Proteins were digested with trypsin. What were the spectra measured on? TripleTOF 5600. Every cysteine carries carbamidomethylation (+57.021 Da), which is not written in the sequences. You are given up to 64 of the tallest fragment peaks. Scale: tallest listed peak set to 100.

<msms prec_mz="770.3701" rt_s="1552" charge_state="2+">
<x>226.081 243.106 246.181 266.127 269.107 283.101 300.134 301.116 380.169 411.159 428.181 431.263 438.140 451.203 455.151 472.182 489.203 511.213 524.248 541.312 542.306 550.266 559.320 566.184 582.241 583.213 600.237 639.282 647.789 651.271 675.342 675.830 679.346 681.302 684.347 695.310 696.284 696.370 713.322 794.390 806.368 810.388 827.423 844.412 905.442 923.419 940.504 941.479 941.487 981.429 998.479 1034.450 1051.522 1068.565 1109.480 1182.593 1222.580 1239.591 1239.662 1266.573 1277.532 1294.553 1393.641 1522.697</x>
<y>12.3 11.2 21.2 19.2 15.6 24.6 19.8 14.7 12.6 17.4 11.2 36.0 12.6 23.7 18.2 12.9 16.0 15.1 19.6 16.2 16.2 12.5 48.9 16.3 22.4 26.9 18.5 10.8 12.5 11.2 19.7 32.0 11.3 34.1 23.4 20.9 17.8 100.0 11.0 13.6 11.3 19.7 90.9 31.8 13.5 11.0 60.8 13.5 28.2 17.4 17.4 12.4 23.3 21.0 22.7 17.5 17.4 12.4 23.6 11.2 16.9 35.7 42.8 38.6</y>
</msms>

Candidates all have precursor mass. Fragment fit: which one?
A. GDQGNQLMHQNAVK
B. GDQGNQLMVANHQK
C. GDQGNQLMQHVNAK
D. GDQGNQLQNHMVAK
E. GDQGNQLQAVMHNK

Best fit: A

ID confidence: 0.99
Annotated peaks: 246.181 -> y2 | 266.127 -> int. HQ | 269.107 -> int. MH | 283.101 -> b3-H2O | 301.116 -> b3 | 380.169 -> int. HQN | 431.263 -> y4 | 451.203 -> int. HQNA | 455.151 -> b5-NH3 | 472.182 -> b5 | 511.213 -> int. MHQN | 559.320 -> y5 | 583.213 -> b6-NH3 | 600.237 -> b6 | 639.282 -> b12-NH3++ | 647.789 -> b12++ | 675.830 -> y12-NH3++ | 679.346 -> y6-NH3 | 684.347 -> y12++ | 695.310 -> b7-H2O | 696.284 -> b7-NH3 | 696.370 -> y6 | 713.322 -> b7 | 810.388 -> y7-NH3 | 827.423 -> y7 | 940.504 -> y8 | 981.429 -> b9 | 1051.522 -> y9-NH3 | 1068.565 -> y9 | 1109.480 -> b10 | 1182.593 -> y10 | 1222.580 -> y11-NH3 | 1266.573 -> a12 | 1277.532 -> b12-NH3 | 1294.553 -> b12 | 1393.641 -> b13